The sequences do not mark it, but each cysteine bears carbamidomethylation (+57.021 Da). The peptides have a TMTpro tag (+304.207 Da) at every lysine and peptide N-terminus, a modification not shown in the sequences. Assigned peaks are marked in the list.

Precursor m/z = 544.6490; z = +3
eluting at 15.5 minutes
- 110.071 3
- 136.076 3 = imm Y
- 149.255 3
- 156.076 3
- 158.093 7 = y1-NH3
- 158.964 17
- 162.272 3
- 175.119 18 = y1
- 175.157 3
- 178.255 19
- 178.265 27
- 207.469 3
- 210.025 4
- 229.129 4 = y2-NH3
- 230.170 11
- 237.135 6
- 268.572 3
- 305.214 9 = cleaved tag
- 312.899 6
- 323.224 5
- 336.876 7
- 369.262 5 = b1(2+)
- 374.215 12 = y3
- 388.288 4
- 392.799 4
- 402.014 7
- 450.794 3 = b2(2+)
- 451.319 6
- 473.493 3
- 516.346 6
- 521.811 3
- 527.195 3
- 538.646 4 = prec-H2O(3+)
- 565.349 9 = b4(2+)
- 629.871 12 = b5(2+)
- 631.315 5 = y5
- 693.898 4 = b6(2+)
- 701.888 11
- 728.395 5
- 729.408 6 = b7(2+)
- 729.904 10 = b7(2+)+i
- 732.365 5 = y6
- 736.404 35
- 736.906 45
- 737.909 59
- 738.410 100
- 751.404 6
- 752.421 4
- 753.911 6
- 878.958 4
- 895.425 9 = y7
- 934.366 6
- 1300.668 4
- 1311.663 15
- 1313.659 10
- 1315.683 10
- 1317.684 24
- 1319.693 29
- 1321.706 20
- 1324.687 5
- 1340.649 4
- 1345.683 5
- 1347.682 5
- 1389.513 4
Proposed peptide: KYTQEQAR (0.99)
Mods: only the fixed ones; Error: -2.2 ppm; Share of listed intensity explained: 18%; Bond coverage: 7 of 7; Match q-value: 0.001; Protein match: SPARC-related modular calcium-binding protein 2 (Smoc2, Q8CD91); Position in protein: 95-102; Species: Mus musculus; Order not shown by the fragments: none

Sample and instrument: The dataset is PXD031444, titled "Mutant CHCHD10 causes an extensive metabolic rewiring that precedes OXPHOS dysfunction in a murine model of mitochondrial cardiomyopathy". Organism(s): Mus musculus. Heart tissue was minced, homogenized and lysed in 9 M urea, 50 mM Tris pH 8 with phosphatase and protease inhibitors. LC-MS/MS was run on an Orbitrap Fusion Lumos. Recorded for this sample: material: heart. The peptides come from proteins digested with trypsin. Spectra were recorded on Orbitrap Fusion Lumos using HCD fragmentation.